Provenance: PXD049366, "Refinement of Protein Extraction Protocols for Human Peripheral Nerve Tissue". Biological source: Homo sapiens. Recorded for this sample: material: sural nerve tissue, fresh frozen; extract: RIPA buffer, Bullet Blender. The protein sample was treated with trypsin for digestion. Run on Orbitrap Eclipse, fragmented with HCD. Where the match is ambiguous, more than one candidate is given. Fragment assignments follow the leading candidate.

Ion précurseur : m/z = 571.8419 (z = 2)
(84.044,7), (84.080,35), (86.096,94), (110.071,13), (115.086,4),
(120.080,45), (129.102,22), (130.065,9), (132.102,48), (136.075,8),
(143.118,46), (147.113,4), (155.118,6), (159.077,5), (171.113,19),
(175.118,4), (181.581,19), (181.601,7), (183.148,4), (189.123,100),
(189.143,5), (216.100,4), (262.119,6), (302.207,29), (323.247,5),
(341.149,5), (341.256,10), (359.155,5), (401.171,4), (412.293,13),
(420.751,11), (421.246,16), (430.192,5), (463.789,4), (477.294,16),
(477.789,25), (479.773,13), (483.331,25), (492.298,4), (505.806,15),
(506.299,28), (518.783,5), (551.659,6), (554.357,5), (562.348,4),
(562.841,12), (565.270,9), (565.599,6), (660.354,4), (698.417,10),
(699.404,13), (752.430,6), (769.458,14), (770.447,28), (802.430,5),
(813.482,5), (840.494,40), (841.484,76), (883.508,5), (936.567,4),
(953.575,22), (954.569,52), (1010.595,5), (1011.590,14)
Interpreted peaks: 84.080 (imm K-NH3), 86.096 (imm L/I), 132.102 (y1), 159.077 (internal AS), 171.113 (y2-H2O), 189.123 (y2), 302.207 (y3), 323.247 (b3-H2O), 341.256 (b3), 359.155 (internal AASQ(deam)), 412.293 (b4), 421.246 (b9²⁺), 477.789 (b10²⁺), 483.331 (b5), 506.299 (b11²⁺), 562.841 (p-H2O²⁺), 660.354 (y7), 699.404 (b7), 752.430 (b8-H2O), 770.447 (b8), 802.430 (y9), 813.482 (a9), 841.484 (b9), 936.567 (b10-H2O), 954.569 (b10), 1011.590 (b11)
Rank 1: KLVAASQ(deam)AALGL (secure)
Modifications: deamidation on Q7
Formula: C51H91N13O16
Explained intensity: 62%
Bond coverage: 8 of 11
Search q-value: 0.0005
Protein's organism: Homo sapiens
Residues whose order the peaks leave open: K1-V3, S6-Q7